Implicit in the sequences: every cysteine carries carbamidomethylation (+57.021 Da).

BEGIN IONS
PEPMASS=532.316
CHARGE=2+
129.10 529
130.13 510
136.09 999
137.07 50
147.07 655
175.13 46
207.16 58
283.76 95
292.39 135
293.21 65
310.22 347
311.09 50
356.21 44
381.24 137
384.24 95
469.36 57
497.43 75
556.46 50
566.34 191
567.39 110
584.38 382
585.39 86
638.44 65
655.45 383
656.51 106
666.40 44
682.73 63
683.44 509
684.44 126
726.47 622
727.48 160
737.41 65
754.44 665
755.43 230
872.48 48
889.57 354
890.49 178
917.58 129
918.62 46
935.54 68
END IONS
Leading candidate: QQIKQKYK, probability 90%
Mods: none
Molecular formula: C48H82N14O13
Calculated mass: 1062.6186 Da
Intensity explained: 46%
Cleavages seen: 4 of 7
Neutral mass: 1062.617 Da
Assignments: {"y1-H2O": 129.10, "imm(Y)": 136.09, "y1": 147.07, "y4^2+": 283.76, "y2": 310.22, "y4": 566.34, "b6-NH3": 737.41, "b6": 754.44, "b6 isotope": 755.43, "b7": 917.58, "y7": 935.54}

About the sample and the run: This one is from Rattus norvegicus. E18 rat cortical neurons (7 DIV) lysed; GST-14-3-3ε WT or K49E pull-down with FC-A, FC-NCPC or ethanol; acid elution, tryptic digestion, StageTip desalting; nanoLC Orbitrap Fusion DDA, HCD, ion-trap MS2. The protease used was trypsin. The data come from Orbitrap Fusion. Fragment m/z values are accurate only to about 0.5.